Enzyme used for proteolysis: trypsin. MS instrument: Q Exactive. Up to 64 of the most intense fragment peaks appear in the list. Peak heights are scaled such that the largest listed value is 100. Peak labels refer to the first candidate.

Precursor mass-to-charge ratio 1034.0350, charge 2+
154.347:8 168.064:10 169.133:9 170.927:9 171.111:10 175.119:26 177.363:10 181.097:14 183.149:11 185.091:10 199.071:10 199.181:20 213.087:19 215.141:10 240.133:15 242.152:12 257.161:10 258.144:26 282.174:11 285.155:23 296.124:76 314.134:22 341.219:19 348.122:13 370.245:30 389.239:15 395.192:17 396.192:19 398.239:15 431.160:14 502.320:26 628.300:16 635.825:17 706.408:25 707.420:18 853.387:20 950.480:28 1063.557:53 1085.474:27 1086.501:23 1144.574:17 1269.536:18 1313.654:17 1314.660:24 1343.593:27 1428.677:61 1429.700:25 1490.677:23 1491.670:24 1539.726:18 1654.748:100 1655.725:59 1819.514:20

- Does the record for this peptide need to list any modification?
  None.

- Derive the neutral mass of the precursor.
  With 1.00728 as the proton mass, (m/z − 1.00728) × 2 = 2066.055 Da.

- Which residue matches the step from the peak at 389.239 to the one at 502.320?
  With a residue mass of 113.084, leucine or isoleucine (L/I) matches the gap of 113.081.

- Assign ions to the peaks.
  [(389.239, "y3 +LEK"), (502.320, "y4 +L"), (706.408, "y6 +GF"), (950.480, "y8 +DE"), (1063.557, "y9 +L"), (1313.654, "y11 +SY"), (1428.677, "y12 +D"), (341.219, "b4"), (398.239, "b5 +G"), (258.144, "y2-H2O"), (1539.726, "y13-NH3"), (199.181, "a2"), (370.245, "a5"), (285.155, "int. LGGG"), (1314.660, "y11 13C")]

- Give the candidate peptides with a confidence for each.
  ILGGGLQDSYLDEGFLLEK
Confidence in the match: 99%

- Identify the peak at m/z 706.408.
  The ion y6 gives the peak at m/z 706.408; it corresponds to the last 6 residues (GFLLEK), charge 1+.